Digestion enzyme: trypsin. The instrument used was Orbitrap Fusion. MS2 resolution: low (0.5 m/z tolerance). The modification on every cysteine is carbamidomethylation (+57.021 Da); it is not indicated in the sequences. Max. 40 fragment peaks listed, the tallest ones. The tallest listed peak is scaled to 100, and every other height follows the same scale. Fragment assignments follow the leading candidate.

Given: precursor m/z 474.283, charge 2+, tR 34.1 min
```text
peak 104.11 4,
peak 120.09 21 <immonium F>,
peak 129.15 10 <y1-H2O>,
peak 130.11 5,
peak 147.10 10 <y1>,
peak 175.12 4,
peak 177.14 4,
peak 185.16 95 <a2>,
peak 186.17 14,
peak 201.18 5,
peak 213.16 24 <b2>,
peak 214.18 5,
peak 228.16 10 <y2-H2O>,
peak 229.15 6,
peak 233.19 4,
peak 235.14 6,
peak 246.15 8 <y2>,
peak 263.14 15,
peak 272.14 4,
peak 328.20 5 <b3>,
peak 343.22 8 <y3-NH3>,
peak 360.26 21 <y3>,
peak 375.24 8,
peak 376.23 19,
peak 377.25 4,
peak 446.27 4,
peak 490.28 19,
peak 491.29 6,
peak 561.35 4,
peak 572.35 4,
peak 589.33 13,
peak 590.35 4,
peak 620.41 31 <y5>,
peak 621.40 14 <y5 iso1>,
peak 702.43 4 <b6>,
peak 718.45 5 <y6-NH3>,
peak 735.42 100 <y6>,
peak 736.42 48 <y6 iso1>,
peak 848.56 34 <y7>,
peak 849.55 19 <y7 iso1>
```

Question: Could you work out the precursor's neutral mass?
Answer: 946.551 Da, from (m/z − 1.00728) × 2.

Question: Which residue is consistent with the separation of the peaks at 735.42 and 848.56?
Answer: A residue mass of 113.08, that of leucine or isoleucine (L/I), matches the observed gap of 113.14.

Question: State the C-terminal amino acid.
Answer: K, that is, lysine.

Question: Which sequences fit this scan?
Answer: VLDFLNVK
Confidence: 99%